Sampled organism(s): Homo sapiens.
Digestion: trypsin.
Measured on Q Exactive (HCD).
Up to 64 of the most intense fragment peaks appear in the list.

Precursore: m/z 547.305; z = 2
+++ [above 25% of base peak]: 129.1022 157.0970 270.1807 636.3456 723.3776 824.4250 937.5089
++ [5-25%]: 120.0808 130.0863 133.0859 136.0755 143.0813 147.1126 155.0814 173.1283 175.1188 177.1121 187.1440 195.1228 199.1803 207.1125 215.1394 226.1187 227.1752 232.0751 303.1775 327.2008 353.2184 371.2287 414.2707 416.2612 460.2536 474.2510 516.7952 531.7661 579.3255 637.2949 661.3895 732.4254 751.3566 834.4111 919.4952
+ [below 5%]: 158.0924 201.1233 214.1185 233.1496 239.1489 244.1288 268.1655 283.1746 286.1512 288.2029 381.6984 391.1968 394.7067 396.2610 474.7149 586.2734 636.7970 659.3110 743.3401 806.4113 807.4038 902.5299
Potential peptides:
  [Carbamyl]-LLTSGYLQR (85%)
Modifications: carbamylation on the N-terminus; Formula: C48H80N14O15; Theoretical neutral mass: 1092.5928 Da; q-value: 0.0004; Protein: Ubiquitin thioesterase OTUB1 (OTUB1, Q96FW1)
Fragment assignments:
- a(1), 129.10
- Y immonium, 136.08
- b(1), 157.10
- y(1)-17, 158.09
- y(1), 175.12
- internal LT-28, 187.14
- internal LT, 215.14
- b(2), 270.18
- y(2)-17, 286.15
- y(2), 303.18
- b(3)-18, 353.22
- b(3), 371.23
- y(3), 416.26
- y(8)-18(2+), 460.25
- y(4), 579.33
- y(5), 636.35
- y(6), 723.38
- y(7)-18, 806.41
- y(7)-17, 807.40
- y(7), 824.43
- b(8), 919.50
- y(8), 937.51